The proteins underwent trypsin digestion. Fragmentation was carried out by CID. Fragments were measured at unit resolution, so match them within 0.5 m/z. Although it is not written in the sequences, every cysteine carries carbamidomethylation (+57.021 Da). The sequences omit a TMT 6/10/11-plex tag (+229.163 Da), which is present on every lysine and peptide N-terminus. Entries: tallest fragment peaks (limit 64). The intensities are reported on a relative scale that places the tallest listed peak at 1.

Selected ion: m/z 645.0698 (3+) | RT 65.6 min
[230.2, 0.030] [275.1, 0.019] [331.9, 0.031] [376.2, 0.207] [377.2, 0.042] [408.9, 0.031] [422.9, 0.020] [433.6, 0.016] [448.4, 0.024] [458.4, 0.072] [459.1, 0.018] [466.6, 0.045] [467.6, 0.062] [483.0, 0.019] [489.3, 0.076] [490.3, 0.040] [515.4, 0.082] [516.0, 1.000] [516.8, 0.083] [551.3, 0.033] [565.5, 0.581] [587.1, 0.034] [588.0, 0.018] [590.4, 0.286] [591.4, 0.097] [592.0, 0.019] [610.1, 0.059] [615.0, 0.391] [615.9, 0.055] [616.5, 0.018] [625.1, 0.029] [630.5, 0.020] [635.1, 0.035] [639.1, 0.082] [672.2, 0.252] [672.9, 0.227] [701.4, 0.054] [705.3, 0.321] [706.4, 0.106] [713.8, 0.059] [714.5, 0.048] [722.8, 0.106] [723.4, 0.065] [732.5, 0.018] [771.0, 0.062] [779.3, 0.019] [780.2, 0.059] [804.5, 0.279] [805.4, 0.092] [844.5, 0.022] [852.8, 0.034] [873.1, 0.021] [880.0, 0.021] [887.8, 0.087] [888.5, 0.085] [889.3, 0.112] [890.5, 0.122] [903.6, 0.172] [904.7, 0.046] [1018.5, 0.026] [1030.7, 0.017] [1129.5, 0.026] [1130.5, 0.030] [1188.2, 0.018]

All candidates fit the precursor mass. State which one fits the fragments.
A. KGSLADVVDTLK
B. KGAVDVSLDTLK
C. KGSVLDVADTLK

Best fit: A
Matched b and y ions per candidate: 19 for A, 10 for B and 9 for C.

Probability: 99%
Peak labels: b(6) 2+ (516.0); b(7) 2+ (565.5); b(8) 2+ (615.0); y(4) (705.3); y(3) (590.4); y(5) (804.5); b(9) 2+ (672.2); y(1) (376.2); y(6) (903.6); b(10) 2+ (722.8); y(4) isotope (706.4); y(3) isotope (591.4); y(5) isotope (805.4); p-H2O 3+ (639.1); y(2) (489.3); b(5) 2+ (458.4); y(6) isotope (904.7); y(1) isotope (377.2); y(7) (1018.5); b(7) (1129.5); b(4) (844.5)